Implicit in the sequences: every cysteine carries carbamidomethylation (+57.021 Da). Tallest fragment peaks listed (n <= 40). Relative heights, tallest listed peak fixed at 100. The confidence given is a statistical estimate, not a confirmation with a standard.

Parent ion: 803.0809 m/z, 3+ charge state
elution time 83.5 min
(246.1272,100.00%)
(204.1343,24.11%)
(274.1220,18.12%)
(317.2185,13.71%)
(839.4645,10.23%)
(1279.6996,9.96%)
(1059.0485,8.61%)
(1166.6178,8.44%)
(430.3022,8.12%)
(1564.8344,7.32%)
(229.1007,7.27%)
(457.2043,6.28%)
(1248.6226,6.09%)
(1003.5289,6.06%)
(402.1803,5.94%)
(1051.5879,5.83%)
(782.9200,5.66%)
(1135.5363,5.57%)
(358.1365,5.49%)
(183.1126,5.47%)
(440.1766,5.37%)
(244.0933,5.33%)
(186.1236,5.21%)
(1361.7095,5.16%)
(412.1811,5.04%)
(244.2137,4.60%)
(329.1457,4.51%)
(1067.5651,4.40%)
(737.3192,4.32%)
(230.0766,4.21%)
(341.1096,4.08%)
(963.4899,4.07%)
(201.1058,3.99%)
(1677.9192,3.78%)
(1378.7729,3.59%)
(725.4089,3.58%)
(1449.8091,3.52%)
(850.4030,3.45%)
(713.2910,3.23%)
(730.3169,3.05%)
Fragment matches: 204.1343: y2 +GK, 317.2185: y3 +I, 430.3022: y4 +L, 1051.5879: y9, 1166.6178: y10 +D, 1279.6996: y11 +I, 1378.7729: y12 +V, 1449.8091: y13 +A, 725.4089: y13²⁺, 1564.8344: y14 +D, 782.9200: y14²⁺, 1677.9192: y15 +I, 839.4645: y15²⁺, 1003.5289: y18²⁺ +DNV, 1067.5651: y19²⁺ +Q, 274.1220: b2 +CI, 402.1803: b3 +Q, 730.3169: b6 +DNV, 186.1236: y2-H2O, 1059.0485: y19-NH3²⁺, 713.2910: b6-NH3, 246.1272: a2, 230.0766: DN internal, 244.0933: QD internal, 329.1457: DNV internal, 358.1365: QDN internal, 457.2043: QDNV internal
Putative peptide: CIQDNVIDAVIDHENQILIGK - 99%
Molecular formula: C103H171N29O35S
Monoisotopic mass: 2406.2213 Da
Precursor mass error: -0.2 ppm
Explained intensity: 82%
From protein: Proteasome regulatory subunit, putative (EHI_179970, C4M648)
Position in protein: 390-410
Organism: Entamoeba histolytica
Order not shown by the fragments: C1-I2, D4-V6, H13-I17, G20-K21

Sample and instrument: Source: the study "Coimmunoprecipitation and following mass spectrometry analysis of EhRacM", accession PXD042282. The origin of the sample is Entamoeba histolytica HM-1:IMSS. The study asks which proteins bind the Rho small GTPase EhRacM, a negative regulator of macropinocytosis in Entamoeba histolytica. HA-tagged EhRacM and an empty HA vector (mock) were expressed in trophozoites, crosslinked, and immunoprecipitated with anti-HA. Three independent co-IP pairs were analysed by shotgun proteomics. Recorded for this sample: strain: HM-1:IMSS; material: trophozoites; genotype: HA-EhRacM overexpression; treatment: DSP crosslinking; medium: BIS medium; extract: anti-HA co-immunoprecipitation eluate. Protein digestion was performed with trypsin. Instrument = Orbitrap Fusion Lumos.